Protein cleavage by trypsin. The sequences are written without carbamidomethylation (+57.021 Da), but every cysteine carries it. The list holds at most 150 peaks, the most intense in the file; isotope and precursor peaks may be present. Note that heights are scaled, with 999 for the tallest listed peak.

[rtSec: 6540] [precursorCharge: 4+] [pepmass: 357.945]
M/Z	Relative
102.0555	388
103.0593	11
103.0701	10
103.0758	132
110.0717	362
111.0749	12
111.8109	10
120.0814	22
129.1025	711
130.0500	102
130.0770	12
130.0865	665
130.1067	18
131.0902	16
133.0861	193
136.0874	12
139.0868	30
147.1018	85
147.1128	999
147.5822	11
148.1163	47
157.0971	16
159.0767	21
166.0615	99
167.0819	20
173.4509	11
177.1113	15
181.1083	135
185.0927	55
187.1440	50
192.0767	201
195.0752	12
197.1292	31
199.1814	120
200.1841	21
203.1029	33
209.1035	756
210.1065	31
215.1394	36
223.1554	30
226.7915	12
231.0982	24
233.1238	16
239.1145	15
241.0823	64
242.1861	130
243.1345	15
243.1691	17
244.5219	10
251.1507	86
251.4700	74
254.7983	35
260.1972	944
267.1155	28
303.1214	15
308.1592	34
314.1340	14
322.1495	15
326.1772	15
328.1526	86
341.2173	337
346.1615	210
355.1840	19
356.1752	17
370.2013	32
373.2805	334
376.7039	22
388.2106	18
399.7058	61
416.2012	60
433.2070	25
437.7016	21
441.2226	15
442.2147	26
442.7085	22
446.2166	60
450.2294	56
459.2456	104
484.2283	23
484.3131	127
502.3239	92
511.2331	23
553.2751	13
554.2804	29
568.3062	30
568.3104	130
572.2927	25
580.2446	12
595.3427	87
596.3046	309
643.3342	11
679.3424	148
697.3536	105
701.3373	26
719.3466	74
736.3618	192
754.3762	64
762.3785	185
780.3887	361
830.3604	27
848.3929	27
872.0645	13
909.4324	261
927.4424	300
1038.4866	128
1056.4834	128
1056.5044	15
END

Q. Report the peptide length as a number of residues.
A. 12 residues in total.

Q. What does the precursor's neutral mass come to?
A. M = (m/z − 1.00728) × 4 = 1427.751 Da.

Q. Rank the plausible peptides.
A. AHHIHTTEELLK
How sure: 0.99

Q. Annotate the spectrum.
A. 102.0555 immonium E, 103.0593 immonium E isotope, 110.0717 immonium H, 111.0749 immonium H isotope, 129.1025 y1-H2O+, 130.0865 y1-NH3+, 131.0902 y1-NH3+ isotope, 147.1128 y1+, 148.1163 y1+ isotope, 181.1083 a2+, 185.0927 TT-H2O internal, 187.1440 y3++, 203.1029 TT internal, 209.1035 b2+, 210.1065 b2+ isotope, 215.1394 EL-CO internal, 223.1554 HI-CO internal, 231.0982 TE internal, 233.1238 b6+++, 239.1145 HT internal, 242.1861 y2-H2O+, 243.1345 EL internal, 243.1691 y2-NH3+, 251.1507 HI internal, 260.1972 y2+, 328.1526 b3-H2O+, 346.1615 b3+, 373.2805 y3+, 388.2106 HHI internal, 399.7058 b7++, 459.2456 b4+, 484.3131 y4-H2O+, 502.3239 y4+, 568.3104 a5+, 596.3046 b5+, 679.3424 b6-H2O+, 697.3536 b6+, 780.3887 b7-H2O+, 909.4324 b8-H2O+, 927.4424 b8+, 1056.4834 b9+

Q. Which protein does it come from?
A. Elongation factor Ts (tsf, A0A7Z6SQA8, Helicobacter pylori), residues 104 to 115.

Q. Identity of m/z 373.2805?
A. Peak m/z 373.2805 -> y3+: the last 3 residues (LLK), charge 1+.